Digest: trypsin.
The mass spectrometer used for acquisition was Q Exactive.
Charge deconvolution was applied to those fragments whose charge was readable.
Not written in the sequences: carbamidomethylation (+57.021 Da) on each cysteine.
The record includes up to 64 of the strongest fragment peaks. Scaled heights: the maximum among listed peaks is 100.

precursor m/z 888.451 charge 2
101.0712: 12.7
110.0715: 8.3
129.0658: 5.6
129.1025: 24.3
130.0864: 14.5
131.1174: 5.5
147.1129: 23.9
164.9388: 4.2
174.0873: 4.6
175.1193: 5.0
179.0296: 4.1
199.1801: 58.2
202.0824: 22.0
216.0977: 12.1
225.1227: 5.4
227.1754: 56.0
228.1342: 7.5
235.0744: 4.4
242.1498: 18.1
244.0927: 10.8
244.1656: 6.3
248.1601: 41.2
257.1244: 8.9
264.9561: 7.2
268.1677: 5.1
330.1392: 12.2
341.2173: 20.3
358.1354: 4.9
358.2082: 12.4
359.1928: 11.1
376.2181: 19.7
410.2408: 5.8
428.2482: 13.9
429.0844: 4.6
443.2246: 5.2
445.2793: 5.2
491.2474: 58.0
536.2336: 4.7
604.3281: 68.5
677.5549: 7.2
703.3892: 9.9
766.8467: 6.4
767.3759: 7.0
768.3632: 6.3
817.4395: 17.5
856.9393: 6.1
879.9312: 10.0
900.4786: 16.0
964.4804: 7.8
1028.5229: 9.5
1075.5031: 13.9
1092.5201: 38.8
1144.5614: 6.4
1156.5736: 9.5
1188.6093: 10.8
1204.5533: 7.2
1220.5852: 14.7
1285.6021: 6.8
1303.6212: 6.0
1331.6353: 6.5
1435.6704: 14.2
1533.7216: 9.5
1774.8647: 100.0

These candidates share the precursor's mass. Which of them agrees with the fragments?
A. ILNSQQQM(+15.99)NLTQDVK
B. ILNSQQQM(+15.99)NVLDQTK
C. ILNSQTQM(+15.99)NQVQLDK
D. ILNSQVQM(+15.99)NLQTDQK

Answer: B
The counts of b and y ions that match are 10 for A, 14 for B, 6 for C and 7 for D.

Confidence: confident, 99%
Explained peaks: y5 at 604.3281; a2 at 199.1801; y4 at 491.2474; b2 at 227.1754; y2 at 248.1601; y9 at 1092.5201; y1-H2O at 129.1025; y1 at 147.1129; internal-NS at 202.0824; b3 at 341.2173; y3 at 376.2181; y7 at 817.4395; y8-CH4SO at 900.4786; y10 at 1220.5852; y1-NH3 at 130.0864; y12 at 1435.6704; b4 at 428.2482; y9-NH3 at 1075.5031; Imm-Q at 101.0712; y3-H2O at 358.2082; internal-NSQ at 330.1392; internal-SQ at 216.0977; y3-NH3 at 359.1928; internal-DQ at 244.0927; precursor-NH3²⁺ at 879.9312; y6 at 703.3892; internal-QQ at 257.1244; y8 at 964.4804; internal-LN at 228.1342; y11-NH3 at 1331.6353; y13-NH3²⁺ at 766.8467; b4-H2O at 410.2408; internal-LNSQ at 443.2246; internal-NS-CO at 174.0873